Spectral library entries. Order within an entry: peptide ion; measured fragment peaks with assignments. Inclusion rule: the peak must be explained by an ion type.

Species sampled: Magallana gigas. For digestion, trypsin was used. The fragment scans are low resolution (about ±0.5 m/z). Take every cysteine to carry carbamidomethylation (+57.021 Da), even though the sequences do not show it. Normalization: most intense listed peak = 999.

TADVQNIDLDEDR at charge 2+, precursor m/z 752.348
288.2  146 b3+
387.3  117 b4+
419.3  106 y3+
498.4  294 b5-NH3+
515.3  123 b5+
534.2  300 y4+
611.4  93 b6-H2O+
647.4  341 y5+
666.4  104 y11++
724.4  190 b7-H2O+
743.5  529 precursor-H2O++
762.4  999 y6+
763.4  205 y6+ isotope
875.4  302 y7+
876.4  97 y7+ isotope
970.5  131 b9+
971.6  95 b9+ isotope
989.5  635 y8+
990.5  145 y8+ isotope
1100.5  135 y9-NH3+
1117.5  521 y9+
Confidence: very high